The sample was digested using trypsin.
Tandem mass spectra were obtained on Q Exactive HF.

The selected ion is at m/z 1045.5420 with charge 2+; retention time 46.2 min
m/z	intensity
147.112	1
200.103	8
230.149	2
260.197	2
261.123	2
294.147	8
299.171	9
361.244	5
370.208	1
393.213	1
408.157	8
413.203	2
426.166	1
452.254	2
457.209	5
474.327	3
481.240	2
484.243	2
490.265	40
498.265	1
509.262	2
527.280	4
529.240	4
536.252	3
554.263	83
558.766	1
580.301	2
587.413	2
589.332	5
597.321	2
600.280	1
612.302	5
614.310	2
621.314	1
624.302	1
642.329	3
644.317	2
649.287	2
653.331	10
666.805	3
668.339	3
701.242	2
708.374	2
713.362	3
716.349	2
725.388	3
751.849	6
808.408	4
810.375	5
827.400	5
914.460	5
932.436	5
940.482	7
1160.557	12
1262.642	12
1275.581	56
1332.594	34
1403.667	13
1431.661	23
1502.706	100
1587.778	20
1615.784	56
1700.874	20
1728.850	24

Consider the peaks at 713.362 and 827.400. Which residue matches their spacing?
The interval measures 114.038 and matches asparagine (N), residue mass 114.043.

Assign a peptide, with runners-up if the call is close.
AQVLDWNLQQQLVPYM[Oxidation]K (prob. 99%)

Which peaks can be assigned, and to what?
147.112 → y1
200.103 → b2
230.149 → y2-CH4SO
294.147 → y2
299.171 → b3
370.208 → int. LQQ
393.213 → y3-CH4SO
408.157 → int. PYM[Oxidation]
457.209 → y3
490.265 → y4-CH4SO
498.265 → int. LQQQ
527.280 → b5
529.240 → int. LDWN
536.252 → y4-H2O
554.263 → y4
589.332 → y5-CH4SO
653.331 → y5
713.362 → b6
810.375 → b7-NH3
827.400 → b7
940.482 → b8

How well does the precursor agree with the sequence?
That is an error of +1.3 ppm, since the calculated m/z is 1045.5406.

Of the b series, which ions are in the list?
b2, b3, b5, b6, b7 and b8.

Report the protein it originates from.
inositol-3-phosphate synthase (PPAR00522_LOCUS19933, A0A7S0VHK9, Polytomella parva), residues 153 to 169.